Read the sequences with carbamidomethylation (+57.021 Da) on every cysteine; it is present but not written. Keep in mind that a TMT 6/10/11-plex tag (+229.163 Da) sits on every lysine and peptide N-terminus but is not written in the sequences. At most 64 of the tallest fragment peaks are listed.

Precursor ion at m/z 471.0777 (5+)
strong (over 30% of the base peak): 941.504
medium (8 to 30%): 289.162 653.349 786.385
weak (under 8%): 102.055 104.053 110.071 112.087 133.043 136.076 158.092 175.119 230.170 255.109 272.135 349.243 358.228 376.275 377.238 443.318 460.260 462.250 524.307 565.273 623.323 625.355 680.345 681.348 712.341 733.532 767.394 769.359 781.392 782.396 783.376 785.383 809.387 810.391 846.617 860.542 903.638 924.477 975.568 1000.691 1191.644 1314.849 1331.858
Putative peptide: CLKDTDCPGIKK (prob. 0.90)
Mods: only the fixed ones | Share of listed intensity explained: 14% | Protein match: Elafin (PI3, P19957)
Fragment matches: imm. C(cam) at 133.043, tag ion at 230.170, y(1) at 376.275, y(2) at 733.532, y(3) at 846.617, b(3) at 860.542, y(4) at 903.638, b(4) at 975.568, y(5) at 1000.691, b(6) at 1191.644

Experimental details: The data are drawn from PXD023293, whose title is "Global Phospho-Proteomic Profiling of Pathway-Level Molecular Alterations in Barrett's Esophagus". The sample was taken from Homo sapiens. Digest: trypsin. The instrument in this experiment was Q Exactive HF-X. Charge deconvolution was applied to those fragments whose charge was readable.